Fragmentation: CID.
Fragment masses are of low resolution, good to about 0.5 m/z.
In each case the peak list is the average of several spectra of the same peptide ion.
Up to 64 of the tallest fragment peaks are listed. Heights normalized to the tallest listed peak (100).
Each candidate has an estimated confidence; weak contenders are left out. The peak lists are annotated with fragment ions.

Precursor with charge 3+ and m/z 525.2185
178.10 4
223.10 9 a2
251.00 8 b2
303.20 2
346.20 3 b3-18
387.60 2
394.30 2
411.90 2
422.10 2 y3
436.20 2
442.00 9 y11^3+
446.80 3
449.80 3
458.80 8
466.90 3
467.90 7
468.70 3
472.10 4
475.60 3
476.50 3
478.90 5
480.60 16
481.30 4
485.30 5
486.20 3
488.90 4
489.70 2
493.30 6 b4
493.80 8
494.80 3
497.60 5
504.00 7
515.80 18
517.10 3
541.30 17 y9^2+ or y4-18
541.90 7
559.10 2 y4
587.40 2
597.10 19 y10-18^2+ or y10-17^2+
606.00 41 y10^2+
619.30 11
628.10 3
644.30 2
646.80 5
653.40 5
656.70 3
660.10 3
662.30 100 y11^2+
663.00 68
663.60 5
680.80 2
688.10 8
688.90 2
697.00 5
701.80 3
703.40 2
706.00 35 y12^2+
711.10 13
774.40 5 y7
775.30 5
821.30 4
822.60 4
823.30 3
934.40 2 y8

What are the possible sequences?
YSIEFC[+57.0215]GGTHC[+57.0215]DK
Confidence: almost certain